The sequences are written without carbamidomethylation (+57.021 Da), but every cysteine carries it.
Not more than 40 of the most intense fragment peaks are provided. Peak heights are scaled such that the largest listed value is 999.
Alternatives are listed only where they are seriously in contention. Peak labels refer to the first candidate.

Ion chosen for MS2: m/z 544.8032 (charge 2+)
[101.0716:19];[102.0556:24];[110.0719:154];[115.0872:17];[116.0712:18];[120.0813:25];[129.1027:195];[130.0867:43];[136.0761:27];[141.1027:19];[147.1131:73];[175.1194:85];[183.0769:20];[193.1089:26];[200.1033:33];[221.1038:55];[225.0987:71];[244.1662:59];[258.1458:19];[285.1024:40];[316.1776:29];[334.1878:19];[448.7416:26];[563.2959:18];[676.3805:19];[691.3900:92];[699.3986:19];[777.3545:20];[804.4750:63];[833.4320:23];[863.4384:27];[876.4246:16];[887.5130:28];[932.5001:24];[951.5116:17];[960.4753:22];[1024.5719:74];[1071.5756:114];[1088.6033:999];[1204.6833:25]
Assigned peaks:
175.12 y1
833.43 y8
932.50 y9
699.40 b7
448.74 b9-H2O^2
1088.60 prec
101.07 imm(Q)
Peptide: RVAAVAMSQR
Estimated confidence: fairly confident, 85%
Elemental formula: C44H81N17O13S
Monoisotopic mass: 1087.5920 Da
Explained intensity: 44%
Bond coverage: 4 of 9
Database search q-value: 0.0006
Protein match: DEAH (Asp-Glu-Ala-His) box polypeptide 37 (Dhx37, Q6NZL1)
Organism: Mus musculus

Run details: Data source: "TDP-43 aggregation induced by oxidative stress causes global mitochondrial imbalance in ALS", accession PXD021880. Sample organism: Mus musculus. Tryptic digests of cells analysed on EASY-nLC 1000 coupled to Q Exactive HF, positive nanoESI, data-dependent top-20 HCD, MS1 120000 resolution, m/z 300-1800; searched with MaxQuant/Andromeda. The digesting enzyme was trypsin. The measurements were made on Q Exactive HF. Peaks come from MaxQuant's processed lists, in which most multiply charged fragments are given as 1+.